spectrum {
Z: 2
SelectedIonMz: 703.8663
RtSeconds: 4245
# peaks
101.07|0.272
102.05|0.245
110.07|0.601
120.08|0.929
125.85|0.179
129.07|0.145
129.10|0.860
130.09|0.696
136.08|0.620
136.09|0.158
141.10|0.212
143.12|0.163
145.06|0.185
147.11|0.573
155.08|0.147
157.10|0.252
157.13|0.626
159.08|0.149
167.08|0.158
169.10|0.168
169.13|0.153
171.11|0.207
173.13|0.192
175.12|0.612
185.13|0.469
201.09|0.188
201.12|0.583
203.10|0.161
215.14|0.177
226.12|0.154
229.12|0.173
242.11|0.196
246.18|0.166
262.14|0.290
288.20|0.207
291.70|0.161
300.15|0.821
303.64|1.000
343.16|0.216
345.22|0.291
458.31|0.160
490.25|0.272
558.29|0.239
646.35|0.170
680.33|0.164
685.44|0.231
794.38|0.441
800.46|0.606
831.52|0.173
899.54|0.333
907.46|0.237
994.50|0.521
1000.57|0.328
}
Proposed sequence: TTGM(ox)TVDQVLGIR
Confidence: 0.99
Modified residues: oxidation on M4
Calculated monoisotopic mass: 1405.7235 Da
Mass error: -3.9 ppm
Bonds covered: 8 of 12
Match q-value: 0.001
Organism: Homo sapiens
Fragment matches:
175.12 → y1+
800.46 → y7+
1000.57 → y9+
345.22 → y3+
101.07 → imm(Q)
685.44 → y6+
343.16 → b4-CH4SO+
288.20 → y2+
242.11 → b3-H2O+
203.10 → b2+
458.31 → y4+

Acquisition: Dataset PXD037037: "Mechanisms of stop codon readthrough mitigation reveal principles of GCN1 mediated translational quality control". The study's record names Caenorhabditis elegans and Homo sapiens. Cleaved with trypsin. Run on Q Exactive HF, fragmented with HCD.